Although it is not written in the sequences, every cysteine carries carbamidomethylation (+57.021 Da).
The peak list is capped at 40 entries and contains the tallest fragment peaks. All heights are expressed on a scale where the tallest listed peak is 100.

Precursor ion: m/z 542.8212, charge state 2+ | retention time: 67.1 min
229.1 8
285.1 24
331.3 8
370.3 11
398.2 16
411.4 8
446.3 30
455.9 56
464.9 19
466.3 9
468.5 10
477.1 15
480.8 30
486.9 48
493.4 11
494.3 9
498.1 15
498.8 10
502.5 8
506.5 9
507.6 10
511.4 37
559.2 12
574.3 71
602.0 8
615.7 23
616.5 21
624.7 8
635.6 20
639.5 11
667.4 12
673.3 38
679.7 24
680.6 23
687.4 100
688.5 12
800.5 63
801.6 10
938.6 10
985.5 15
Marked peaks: 331.3 -> y3, 446.3 -> y4, 574.3 -> y5, 687.4 -> y6, 800.5 -> y7, 464.9 -> y8++, 985.5 -> y9, 285.1 -> b3, 398.2 -> b4, 511.4 -> b5, 639.5 -> b6, 938.6 -> b9, 455.9 -> y8-H2O++, 370.3 -> a4, 493.4 -> y9++ or b5-H2O, 688.5 -> y6 iso1, 801.6 -> y7 iso1
Call: VGQLLQDLAK (99%)
Modified residues: none
Theoretical neutral mass: 1083.6288 Da
Intensity explained: 57%
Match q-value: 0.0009

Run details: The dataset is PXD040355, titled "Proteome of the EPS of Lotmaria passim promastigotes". Sample conditions: organism: Lotmaria passim; material: extracellular polymeric substances with extracellular vesicles from promastigotes; time: late-log phase; extract: 100,000 x g ultracentrifugation pellet, in-gel trypsin digest. Digestion enzyme: trypsin. Instrument and fragmentation method: LTQ Orbitrap Velos, CID. Fragments were measured at unit resolution, so match them within 0.5 m/z.